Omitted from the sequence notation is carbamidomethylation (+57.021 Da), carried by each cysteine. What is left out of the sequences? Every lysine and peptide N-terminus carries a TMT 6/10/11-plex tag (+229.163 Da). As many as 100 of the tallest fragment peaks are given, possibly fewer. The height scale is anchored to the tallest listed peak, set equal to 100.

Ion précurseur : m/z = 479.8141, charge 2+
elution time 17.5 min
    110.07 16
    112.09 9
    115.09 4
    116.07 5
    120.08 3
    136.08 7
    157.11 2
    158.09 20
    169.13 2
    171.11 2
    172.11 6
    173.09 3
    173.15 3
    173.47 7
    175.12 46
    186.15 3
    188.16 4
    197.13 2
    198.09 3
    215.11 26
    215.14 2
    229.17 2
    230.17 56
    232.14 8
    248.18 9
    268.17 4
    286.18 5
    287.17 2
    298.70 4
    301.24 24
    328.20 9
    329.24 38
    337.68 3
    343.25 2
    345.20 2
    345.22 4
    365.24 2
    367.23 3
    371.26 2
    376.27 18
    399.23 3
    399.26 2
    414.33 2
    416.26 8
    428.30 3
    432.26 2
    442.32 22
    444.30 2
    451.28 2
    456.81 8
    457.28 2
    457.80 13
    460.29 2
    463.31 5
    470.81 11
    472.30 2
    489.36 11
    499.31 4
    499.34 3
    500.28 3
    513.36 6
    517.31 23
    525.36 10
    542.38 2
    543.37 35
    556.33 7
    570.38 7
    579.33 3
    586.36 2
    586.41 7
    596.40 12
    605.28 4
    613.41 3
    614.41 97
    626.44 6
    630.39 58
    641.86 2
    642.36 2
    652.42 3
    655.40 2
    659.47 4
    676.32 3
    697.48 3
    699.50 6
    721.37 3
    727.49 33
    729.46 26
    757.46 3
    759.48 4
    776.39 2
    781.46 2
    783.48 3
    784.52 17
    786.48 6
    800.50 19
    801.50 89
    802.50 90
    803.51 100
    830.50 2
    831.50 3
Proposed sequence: VITALGR - low; VITAIGR - very low
Mass alone cannot separate the I and L versions.
Measured neutral mass: 957.614 Da
Matched peaks for the first candidate:
* 175.12 = y1
* 232.14 = y2
* 345.22 = y3
* 416.26 = y4
* 517.31 = y5
* 630.39 = y6
* 329.24 = b1
* 442.32 = b2
* 543.37 = b3
* 614.41 = b4
* 727.49 = b5
* 784.52 = b6
* 157.11 = y1-H2O
* 158.09 = y1-NH3
* 215.11 = y2-NH3
* 328.20 = y3-NH3
* 399.23 = y4-NH3
* 500.28 = y5-NH3
* 525.36 = b3-H2O
* 596.40 = b4-H2O
* 301.24 = a1
* 414.33 = a2
* 586.41 = a4
* 699.50 = a5
* 470.81 = precursor-H2O++
* 171.11 = internal-LG
* 173.09 = internal-TA
* 197.13 = internal-IT-H2O
* 215.14 = internal-IT
* 268.17 = internal-ITA-H2O
* 286.18 = internal-ITA
* 399.26 = internal-ITAL
* 112.09 = imm R-NH3
* 230.17 = whole tag

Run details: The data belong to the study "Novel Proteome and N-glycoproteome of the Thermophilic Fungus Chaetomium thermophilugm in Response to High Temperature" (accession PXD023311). The material is from Thermochaetoides thermophila. Experimental condition: strain: CGMCC 3.17990; material: mycelium; medium: CCM medium; time: 3 days growth; temperature: 30, 50 and 55 °C mixed in one TMT set; fraction: 13. The proteins underwent trypsin digestion. Instrument: Q Exactive Plus (fragmentation by HCD).